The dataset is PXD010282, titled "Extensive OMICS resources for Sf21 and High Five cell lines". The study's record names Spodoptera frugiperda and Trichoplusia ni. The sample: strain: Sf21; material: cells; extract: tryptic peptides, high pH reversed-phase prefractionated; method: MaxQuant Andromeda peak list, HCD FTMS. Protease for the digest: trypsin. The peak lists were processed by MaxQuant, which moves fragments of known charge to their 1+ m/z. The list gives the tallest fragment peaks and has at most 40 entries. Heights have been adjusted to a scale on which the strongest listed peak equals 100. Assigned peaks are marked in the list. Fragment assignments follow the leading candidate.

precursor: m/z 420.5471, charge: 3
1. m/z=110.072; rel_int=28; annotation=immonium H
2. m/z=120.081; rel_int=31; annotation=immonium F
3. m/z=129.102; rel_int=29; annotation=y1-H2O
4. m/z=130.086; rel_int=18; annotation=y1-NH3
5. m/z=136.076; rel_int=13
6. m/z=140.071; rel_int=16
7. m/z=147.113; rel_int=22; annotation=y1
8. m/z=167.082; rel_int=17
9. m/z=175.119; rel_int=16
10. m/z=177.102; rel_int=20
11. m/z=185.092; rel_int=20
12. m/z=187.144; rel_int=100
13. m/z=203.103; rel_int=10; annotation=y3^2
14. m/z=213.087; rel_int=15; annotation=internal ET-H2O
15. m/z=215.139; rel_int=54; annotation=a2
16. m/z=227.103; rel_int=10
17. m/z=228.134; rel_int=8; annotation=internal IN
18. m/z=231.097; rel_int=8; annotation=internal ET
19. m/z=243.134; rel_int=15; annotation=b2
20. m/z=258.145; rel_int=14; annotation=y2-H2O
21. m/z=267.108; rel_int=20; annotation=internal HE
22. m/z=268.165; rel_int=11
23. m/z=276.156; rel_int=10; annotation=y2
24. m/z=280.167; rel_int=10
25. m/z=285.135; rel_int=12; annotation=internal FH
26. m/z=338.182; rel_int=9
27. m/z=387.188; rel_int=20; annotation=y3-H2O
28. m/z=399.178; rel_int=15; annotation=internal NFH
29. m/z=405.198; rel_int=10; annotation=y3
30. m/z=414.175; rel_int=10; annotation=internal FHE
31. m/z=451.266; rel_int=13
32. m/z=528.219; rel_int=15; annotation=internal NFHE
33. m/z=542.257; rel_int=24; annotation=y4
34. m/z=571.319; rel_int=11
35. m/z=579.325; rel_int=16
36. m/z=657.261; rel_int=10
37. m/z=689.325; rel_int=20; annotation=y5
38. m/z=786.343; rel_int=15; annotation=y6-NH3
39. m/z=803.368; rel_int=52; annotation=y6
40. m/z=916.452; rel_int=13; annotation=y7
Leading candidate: IETINFHEEK
Confidence: 99%
Modifications: none | Molecular formula: C56H86N14O19 | Monoisotopic mass: 1258.6194 Da | Share of listed intensity explained: 63% | Bonds covered: 8 of 9